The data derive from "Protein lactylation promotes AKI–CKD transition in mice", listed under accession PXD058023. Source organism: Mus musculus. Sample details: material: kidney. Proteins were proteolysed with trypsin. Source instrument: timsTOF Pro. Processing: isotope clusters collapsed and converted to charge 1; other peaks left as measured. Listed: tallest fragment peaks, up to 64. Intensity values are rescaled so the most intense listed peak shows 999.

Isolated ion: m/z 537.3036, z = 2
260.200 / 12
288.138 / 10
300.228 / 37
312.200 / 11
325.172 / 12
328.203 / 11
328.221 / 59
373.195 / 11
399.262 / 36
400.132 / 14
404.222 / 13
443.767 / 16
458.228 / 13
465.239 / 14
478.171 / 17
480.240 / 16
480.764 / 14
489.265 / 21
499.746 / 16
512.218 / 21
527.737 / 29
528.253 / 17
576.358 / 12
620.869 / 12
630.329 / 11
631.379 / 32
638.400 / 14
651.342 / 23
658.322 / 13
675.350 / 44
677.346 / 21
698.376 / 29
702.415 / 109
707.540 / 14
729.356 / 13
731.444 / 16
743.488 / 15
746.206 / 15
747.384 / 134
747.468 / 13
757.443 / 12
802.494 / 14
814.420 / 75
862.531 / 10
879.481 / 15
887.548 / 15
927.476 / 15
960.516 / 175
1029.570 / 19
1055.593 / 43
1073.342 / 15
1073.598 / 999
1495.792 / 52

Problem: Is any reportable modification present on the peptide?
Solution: Yes. Modification(s): hydroxyisobutyrylation on K2.

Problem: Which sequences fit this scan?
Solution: LK[+86.0368]AWNDIK, good, 90%

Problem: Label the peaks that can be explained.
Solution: [(260.20, "y2"), (300.23, "a2"), (328.22, "b2"), (399.26, "b3"), (480.76, "y7^2"), (489.27, "y4"), (658.32, "y5-17"), (675.35, "y5"), (729.36, "y6-17"), (814.42, "b6"), (927.48, "b7"), (960.52, "y7"), (1073.60, "prec")]

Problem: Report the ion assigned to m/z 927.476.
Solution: The m/z 927.476 peak is b7, meaning the first 7 residues (LKAWNDI), charge 1+.